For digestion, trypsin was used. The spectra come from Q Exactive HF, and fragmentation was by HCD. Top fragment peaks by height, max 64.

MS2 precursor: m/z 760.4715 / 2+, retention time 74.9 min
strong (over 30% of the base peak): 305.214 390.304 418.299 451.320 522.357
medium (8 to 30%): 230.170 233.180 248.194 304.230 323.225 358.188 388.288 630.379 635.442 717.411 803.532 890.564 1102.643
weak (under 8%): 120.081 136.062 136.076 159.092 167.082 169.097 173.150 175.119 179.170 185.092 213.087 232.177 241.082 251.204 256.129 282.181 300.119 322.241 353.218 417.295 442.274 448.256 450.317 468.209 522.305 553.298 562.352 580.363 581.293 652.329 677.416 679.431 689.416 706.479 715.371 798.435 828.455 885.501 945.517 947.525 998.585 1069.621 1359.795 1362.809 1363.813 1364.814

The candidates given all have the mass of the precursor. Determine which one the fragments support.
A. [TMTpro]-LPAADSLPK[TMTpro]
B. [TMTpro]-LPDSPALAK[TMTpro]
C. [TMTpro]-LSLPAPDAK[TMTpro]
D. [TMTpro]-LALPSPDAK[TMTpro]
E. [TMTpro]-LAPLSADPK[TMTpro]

Candidate B. Matched b and y ion counts: 4 for A, 13 for B, 6 for C, 6 for D and 4 for E.

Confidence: high, 99%
Fragment ions: {"418.30": "b1", "390.30": "a1", "305.21": "intact tag", "451.32": "y1", "522.36": "y2", "1102.64": "y8", "630.38": "b3", "803.53": "y5", "890.56": "y6", "635.44": "y3", "717.41": "b4", "213.09": "internal PD", "885.50": "b6", "300.12": "internal PDS", "706.48": "y4", "282.18": "internal PAL", "468.21": "internal PDSPA", "256.13": "internal SPA", "998.59": "b7", "169.10": "internal PA", "581.29": "internal PDSPAL", "353.22": "internal PALA", "1069.62": "b8", "167.08": "internal SP-H2O", "689.42": "a4", "185.09": "internal SP"}